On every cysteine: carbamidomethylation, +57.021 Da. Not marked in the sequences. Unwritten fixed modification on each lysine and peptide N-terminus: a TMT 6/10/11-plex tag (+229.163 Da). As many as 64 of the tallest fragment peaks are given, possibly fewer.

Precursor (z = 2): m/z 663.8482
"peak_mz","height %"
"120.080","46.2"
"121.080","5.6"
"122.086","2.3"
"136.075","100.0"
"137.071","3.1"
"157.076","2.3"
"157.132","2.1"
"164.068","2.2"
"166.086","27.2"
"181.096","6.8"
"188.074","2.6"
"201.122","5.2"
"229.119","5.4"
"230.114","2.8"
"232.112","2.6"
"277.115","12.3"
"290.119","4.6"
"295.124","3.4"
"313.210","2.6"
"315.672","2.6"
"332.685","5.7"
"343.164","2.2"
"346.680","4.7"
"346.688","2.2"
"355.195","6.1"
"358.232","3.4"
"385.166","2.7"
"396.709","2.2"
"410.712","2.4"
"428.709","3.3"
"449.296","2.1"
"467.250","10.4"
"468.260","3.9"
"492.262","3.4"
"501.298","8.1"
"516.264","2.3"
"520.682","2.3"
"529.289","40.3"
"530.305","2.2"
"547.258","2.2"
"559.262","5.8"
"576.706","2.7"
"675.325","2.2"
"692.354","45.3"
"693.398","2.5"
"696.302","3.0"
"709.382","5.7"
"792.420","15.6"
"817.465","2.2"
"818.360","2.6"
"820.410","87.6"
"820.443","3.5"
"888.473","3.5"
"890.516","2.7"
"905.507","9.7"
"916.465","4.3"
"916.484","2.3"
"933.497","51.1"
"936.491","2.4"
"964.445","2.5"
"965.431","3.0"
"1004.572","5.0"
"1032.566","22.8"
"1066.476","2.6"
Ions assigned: 166.086 y1 +F, 295.124 y2 +E, 358.232 b1 +Q, 529.289 b3 +GN, 692.354 b4 +Y, 820.410 b5 +Q, 933.497 b6 +I, 1032.566 b7 +V, 277.115 y2-H2O, 675.325 b4-NH3, 916.465 b6-NH3, 501.298 a3, 792.420 a5, 905.507 a6, 1004.572 a7, 201.122 int(VE-CO), 229.119 int(VE), 120.080 Imm-F, 136.075 Imm-Y
Call: QGNYQIVEF
Confidence: 99%
Formula: C58[13C]4H92N13[15N]O18 | Theoretical neutral mass: 1325.6819 Da | Matched intensity: 77% | Cleavages seen: 7 of 8 | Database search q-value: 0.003 | Neutral mass: 1325.682 Da

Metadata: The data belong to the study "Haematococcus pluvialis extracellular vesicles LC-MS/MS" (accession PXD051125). Protein cleavage by trypsin.